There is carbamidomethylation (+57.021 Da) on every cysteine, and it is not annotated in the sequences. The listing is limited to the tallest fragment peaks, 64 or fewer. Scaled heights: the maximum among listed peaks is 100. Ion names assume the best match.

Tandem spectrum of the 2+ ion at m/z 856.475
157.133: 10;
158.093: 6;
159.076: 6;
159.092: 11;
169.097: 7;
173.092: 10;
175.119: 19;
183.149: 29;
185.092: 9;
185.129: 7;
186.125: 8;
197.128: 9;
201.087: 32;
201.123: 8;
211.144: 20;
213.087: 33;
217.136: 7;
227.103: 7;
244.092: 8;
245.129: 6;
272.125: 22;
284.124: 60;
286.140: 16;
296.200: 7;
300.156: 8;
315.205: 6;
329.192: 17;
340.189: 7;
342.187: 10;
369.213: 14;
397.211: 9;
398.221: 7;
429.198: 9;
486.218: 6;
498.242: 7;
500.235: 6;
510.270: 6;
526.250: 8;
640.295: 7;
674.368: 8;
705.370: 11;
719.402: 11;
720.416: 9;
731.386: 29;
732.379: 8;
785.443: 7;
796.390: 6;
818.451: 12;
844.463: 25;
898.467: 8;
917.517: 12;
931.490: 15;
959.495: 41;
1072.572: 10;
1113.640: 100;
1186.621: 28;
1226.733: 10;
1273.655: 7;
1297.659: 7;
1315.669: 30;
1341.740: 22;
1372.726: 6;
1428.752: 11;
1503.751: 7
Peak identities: 175.119: y1 +R; 329.192: y3 +PG; 705.370: y6 +YNV; 818.451: y7 +L; 917.517: y8 +V; 1113.640: y10 +PV; 1226.733: y11 +L; 1341.740: y12 +D; 201.087: b2 +AE; 272.125: b3 +A; 486.218: b5 +VD; 158.093: y1-NH3; 173.092: a2; 286.140: AVD internal; 300.156: EAV internal
Likeliest peptide: AEAVDLPVVLYNVPGR (99%)
Modifications: none
Theoretical neutral mass: 1710.9305 Da
Intensity explained: 33%
Protein: 4-hydroxy-tetrahydrodipicolinate synthase (dapA, Q1LPH2)
Residues: 125-140

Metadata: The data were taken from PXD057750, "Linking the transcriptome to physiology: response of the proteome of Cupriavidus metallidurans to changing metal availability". Organism(s): Cupriavidus metallidurans CH34. Experimental condition: medium: Tris-buffered mineral salt medium with sodium gluconate. Proteins were digested with trypsin. Setup: Orbitrap Exploris 480, HCD.